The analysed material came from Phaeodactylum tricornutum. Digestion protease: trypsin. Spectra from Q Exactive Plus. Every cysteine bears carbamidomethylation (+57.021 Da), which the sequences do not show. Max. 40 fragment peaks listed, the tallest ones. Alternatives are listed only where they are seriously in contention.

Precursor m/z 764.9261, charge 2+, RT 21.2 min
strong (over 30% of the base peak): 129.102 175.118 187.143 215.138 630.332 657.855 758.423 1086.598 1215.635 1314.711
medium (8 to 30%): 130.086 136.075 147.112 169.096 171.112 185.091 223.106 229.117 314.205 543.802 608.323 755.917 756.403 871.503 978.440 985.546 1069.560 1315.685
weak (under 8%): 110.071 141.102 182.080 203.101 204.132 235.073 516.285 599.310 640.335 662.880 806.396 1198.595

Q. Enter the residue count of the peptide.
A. Number of residues: 13.

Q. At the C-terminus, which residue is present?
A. R (arginine).

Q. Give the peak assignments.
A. 175.12 -> y1; 516.29 -> y4; 630.33 -> y5; 758.42 -> y6; 871.50 -> y7; 985.55 -> y8; 1086.60 -> y9; 543.80 -> y9++; 1215.64 -> y10; 608.32 -> y10++; 1314.71 -> y11; 657.86 -> y11++; 215.14 -> b2; 314.21 -> b3; 1069.56 -> y9-NH3; 1198.60 -> y10-NH3; 599.31 -> y10-H2O++; 640.34 -> b6-H2O; 187.14 -> a2; 755.92 -> prec-H2O++; 756.40 -> prec-NH3++; 229.12 -> internal VE

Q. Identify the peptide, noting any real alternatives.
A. TLVETNIKNNQVR 0.99

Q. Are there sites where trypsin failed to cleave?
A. 1; cleavage was missed after K8.

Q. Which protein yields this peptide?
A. Small ribosomal subunit protein uS4c (rps4, A0T0H2), residues 149 to 161.

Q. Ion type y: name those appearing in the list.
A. y1, y4, y5, y6, y7, y8, y9, y10 and y11.